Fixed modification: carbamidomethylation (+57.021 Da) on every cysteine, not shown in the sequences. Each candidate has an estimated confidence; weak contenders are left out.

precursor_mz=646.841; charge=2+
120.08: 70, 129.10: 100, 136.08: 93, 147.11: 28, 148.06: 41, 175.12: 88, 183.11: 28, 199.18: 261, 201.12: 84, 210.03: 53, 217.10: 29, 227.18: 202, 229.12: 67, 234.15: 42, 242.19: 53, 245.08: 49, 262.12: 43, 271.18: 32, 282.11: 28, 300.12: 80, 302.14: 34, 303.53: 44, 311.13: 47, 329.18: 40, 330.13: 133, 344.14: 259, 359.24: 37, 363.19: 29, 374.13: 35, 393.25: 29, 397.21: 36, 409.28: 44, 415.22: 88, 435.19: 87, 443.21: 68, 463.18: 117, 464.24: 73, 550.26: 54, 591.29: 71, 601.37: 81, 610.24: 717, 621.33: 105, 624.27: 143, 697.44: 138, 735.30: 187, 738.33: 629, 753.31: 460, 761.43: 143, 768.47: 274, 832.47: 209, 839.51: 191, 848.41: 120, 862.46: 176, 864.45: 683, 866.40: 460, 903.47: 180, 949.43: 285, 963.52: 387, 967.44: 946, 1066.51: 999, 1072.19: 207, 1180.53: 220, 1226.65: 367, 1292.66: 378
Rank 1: LIVTIECTESK, firm, 99%
Calculated mass: 1291.6694 Da
Intensity explained: 37%
Bonds covered: 9 of 10
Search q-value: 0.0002
Protein match: Uncharacterized protein (CHLRE_10g462950v5, A8I1D3)
Position in protein: 50-60
Taxon: Chlamydomonas reinhardtii
Measured neutral mass: 1291.667 Da
Order taken from the database: none
Fragment ions: y1+ 147.11; y2+ 234.15; y3+ 363.19; y4+ 464.24; y5+ 624.27; y6+ 753.31; y7+ 866.40; y8+ 967.44; y9+ 1066.51; b2+ 227.18; y1-H2O+ 129.10; y6-H2O+ 735.30; y8-H2O+ 949.43; b4-H2O+ 409.28; a2+ 199.18
Probable second peptide in the scan: IDDVIKPSDYE (2+), giving y1+ 148.06; b2+ 229.12; b3+ 344.14; b4+ 443.21; y5+ 610.24; y6+ 738.33

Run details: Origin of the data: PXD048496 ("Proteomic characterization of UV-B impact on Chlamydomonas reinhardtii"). Sample: Chlamydomonas reinhardtii. Recorded for this sample: material: cells, membrane-enriched pellet; treatment: UV-B; time: 16 h; medium: High Salt Medium. Proteins were digested with trypsin. Instrument for these spectra: Q Exactive HF.